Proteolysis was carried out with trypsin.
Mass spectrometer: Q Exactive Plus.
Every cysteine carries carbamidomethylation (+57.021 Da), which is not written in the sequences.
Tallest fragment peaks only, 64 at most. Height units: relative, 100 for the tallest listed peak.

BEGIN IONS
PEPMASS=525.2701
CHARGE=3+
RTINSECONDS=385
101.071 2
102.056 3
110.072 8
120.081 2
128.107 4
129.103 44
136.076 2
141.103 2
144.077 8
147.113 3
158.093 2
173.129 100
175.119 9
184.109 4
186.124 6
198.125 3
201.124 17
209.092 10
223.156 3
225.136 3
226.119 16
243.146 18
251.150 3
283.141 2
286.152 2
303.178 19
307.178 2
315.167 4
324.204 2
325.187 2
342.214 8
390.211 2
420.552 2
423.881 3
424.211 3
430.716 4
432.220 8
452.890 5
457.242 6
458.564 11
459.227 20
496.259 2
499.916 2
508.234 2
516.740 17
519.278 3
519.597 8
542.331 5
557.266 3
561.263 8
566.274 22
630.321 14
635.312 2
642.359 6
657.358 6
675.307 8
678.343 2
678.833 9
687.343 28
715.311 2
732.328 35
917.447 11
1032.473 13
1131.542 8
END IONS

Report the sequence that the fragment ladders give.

The 3+ precursor ion, m/z 525.2701, has neutral mass 1572.788 Da.

In the y series, reading runs from the C-terminus and begins at water plus a proton (19.018):
y1 175.119: +156.101 = R
y2 303.178: +128.059 = Q
y3 432.220: +129.042 = E
y4 561.263: +129.043 = E
y5 675.307: +114.044 = N
y6 732.328: +57.021 = G
y8 917.447: +185.119 = possibly G + K (order not shown)
y9 1032.473: +115.026 = D
y10 1131.542: +99.069 = V
From the last y ion to the whole peptide (MH+): 442.25 = an unread stretch

b ions in order from the N-terminus, measured from a proton (1.007):
b2 201.124: +200.117 = possibly L/I + S, or T + V (order not shown)
b3 315.167: +114.043 = N
b5 542.331: +227.164 = possibly K + V (order not shown)
b6 657.358: +115.027 = D

Joining the ladders at b 315.167 and y 1131.542: 128.09 = K

So far the sequence reads {200.117}NKVD{185.119}GNEEQR, with masses in place of the unread parts.

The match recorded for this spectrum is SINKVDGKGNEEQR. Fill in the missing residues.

Gap 200.117 -> SI (200.116)
Gap 185.119 -> GK (185.116)
Peptide mass: 1572.786 Da (calculated).

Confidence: 0.99
Fragment assignments:
| m/z | ion |
|---|---|
| 173.129 | a2 |
| 732.328 | y6 |
| 687.343 | y12²⁺ |
| 566.274 | y10²⁺ |
| 459.227 | y8²⁺ |
| 303.178 | y2 |
| 243.146 | internal NK |
| 516.740 | y9²⁺ |
| 201.124 | b2 |
| 630.321 | y11²⁺ |
| 1032.473 | y9 |
| 458.564 | y12³⁺ |
| 917.447 | y8 |
| 678.833 | y12-NH3²⁺ |
| 175.119 | y1 |
| 519.597 | p-NH3³⁺ |
| 1131.542 | y10 |
| 342.214 | internal NKV |
| 561.263 | y4 |
| 675.307 | y5 |
| 432.220 | y3 |
| 457.242 | internal NKVD |
| 657.358 | b6 |
| 186.124 | internal GK |
| 542.331 | b5 |
| 430.716 | y7²⁺ |
| 315.167 | b3 |
| 102.056 | imm E |
| 557.266 | y10-H2O²⁺ |
| 286.152 | y2-NH3 |
| 678.343 | y12-H2O²⁺ |
| 158.093 | y1-NH3 |
| 420.552 | y11³⁺ |
| 496.259 | y13³⁺ |
| 101.071 | imm Q |